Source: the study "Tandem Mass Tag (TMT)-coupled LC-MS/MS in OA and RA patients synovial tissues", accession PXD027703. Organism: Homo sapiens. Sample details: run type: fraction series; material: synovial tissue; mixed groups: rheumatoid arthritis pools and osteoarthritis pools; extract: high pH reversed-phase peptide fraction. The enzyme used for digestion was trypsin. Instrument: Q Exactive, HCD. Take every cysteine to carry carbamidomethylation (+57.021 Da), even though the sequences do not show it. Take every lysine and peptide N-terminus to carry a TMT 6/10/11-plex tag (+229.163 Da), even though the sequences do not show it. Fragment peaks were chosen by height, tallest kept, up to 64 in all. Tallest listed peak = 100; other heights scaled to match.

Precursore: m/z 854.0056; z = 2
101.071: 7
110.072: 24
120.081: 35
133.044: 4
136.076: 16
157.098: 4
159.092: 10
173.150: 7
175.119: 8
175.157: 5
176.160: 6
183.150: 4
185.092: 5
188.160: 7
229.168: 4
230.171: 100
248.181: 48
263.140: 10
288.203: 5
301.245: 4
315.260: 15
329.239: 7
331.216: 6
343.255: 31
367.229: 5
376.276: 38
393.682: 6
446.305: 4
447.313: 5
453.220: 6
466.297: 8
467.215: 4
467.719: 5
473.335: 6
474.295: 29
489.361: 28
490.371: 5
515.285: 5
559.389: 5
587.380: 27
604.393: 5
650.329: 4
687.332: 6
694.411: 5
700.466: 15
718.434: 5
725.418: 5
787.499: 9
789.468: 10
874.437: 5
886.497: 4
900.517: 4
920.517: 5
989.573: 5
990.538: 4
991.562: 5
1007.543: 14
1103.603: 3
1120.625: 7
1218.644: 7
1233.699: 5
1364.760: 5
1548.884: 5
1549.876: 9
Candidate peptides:
  LMLISMANDLK (near certain)
PTMs: only the fixed ones; Theoretical neutral mass: 1705.9876 Da; Share of listed intensity explained: 53%; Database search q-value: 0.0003; Protein match: Dehydrogenase/reductase SDR family member 7 (DHRS7, Q9Y394); Residues: 272-282; Protein's organism: Homo sapiens; Measured neutral mass: 1705.997 Da; Residues whose order the peaks leave open: none
Explained peaks: tag ion = 230.17, a1 = 315.26, b1 = 343.26, y1 = 376.28, a2 = 446.31, b2 = 474.30, y2 = 489.36, a3 = 559.39, b3 = 587.38, y3 = 604.39, b4 = 700.47, y4 = 718.43, b5 = 787.50, y5 = 789.47, b6-H2O = 900.52, y6 = 920.52, b7 = 989.57, y7 = 1007.54, y8 = 1120.63, b9 = 1218.64, y9 = 1233.70, y10 = 1364.76